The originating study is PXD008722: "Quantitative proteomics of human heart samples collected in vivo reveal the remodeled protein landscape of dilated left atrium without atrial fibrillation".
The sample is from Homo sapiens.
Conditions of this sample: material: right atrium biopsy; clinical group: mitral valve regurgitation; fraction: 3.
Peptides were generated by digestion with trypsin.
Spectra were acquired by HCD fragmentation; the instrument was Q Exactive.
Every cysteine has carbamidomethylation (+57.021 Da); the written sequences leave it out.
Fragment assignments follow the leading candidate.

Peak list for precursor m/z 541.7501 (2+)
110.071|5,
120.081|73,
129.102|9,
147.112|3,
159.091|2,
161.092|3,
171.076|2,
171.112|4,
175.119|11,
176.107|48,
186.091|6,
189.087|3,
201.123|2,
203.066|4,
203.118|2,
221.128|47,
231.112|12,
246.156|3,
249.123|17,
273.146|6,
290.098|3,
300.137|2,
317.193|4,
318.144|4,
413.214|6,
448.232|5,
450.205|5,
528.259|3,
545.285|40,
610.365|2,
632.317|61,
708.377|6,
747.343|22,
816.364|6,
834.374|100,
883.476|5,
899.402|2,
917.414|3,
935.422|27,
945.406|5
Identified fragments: y1 +R at 175.119 | y2 +A at 246.156 | y3 +A at 317.193 | y4 +M at 448.232 | y5 +P at 545.285 | y5(2+) at 273.146 | y6 +S at 632.317 | y7 +D at 747.343 | y8 +S at 834.374 | y9 +T at 935.422 | b2 +FT at 249.123 | y5-NH3 at 528.259 | y8-H2O at 816.364 | y9-H2O at 917.414 | b2-H2O at 231.112 | b3-H2O at 318.144 | a2 at 221.128 | int TS-CO at 161.092 | int TS-H2O at 171.076 | int TS at 189.087 | int SD at 203.066 | int SDS at 290.098 | int PMA at 300.137 | imm. F at 120.081
Suggested sequence: FTSDSPMAAR (very high)
Modifications: none
Chemical formula: C45H71N13O16S
Matched intensity: 80%
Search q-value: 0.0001
Species: Homo sapiens
Precursor neutral mass: 1081.486 Da
Residues the ladder does not order: none